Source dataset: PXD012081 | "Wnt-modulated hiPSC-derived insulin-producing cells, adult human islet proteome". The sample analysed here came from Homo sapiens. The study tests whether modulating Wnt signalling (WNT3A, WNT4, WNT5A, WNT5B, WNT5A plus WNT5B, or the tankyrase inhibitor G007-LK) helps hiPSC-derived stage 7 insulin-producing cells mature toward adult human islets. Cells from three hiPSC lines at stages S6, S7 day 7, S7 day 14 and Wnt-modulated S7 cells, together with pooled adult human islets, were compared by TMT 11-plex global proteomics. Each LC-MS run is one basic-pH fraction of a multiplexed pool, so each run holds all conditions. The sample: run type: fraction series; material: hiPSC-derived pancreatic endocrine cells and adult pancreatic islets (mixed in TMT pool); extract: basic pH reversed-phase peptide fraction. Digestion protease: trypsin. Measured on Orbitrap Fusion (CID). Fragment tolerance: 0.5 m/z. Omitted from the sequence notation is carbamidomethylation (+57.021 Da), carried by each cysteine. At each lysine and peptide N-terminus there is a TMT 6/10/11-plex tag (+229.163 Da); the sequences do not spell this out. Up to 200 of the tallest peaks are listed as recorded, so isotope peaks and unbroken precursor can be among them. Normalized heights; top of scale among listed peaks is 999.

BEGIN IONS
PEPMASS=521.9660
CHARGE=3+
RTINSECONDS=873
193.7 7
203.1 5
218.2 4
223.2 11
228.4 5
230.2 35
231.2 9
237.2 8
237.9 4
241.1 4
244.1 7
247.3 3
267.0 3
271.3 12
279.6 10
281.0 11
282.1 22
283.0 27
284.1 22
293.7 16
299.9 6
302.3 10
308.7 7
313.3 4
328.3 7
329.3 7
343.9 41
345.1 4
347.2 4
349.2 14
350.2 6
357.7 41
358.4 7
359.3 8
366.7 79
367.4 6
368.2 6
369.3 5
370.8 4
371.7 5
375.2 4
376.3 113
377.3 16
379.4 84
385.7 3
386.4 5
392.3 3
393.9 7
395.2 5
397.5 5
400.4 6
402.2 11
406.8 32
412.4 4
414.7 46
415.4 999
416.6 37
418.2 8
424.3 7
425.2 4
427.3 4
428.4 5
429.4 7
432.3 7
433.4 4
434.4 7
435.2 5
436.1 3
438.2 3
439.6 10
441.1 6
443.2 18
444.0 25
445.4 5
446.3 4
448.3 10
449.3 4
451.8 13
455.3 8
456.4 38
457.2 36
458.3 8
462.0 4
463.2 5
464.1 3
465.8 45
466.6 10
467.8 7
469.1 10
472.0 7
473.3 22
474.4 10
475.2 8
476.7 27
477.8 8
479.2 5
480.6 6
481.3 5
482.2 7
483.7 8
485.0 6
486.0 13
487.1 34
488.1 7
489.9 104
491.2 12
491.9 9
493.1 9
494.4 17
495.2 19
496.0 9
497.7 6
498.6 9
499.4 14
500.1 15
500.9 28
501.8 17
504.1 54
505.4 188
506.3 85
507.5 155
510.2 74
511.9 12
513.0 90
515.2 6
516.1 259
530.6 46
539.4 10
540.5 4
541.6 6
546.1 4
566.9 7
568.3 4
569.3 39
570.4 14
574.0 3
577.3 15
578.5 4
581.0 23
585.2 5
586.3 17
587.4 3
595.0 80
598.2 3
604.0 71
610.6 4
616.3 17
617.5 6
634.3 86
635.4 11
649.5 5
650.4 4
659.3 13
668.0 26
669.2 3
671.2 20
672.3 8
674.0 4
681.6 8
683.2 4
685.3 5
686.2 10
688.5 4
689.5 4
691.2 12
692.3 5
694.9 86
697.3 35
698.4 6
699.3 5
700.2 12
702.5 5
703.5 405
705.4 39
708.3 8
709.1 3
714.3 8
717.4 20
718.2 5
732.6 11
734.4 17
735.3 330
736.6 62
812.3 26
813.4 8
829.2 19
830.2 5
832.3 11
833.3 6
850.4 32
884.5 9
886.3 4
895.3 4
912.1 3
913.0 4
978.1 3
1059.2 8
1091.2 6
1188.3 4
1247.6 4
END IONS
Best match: RSLQDTEEK (prob. 0.90)
Modifications: only the fixed ones
Formula: C60[13C]8H116N16[15N]2O23
Calculated monoisotopic mass: 1562.8670 Da
Matched intensity: 46%
Backbone bonds with an ion: 7 of 8
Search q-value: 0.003
From protein: Pro-glucagon (GCG, P01275)
Protein positions: 21-29
Protein's organism: Homo sapiens
Cleavage: one end was not made by the enzyme
Residues whose order the peaks leave open: R1-S2
Matched peaks: 357.7 = b4 2+, 376.3 = y1, 377.3 = y1 M+1, 415.4 = b5 2+, 465.8 = b6 2+, 473.3 = b2, 474.4 = b2 M+1, 489.9 = y6 2+, 505.4 = y2, 506.3 = y2 M+1, 516.1 = p-H2O 3+, 569.3 = b3-NH3, 570.4 = b3-NH3 M+1, 595.0 = b8 2+, 634.3 = y3, 635.4 = y3 M+1, 735.3 = y4, 850.4 = y5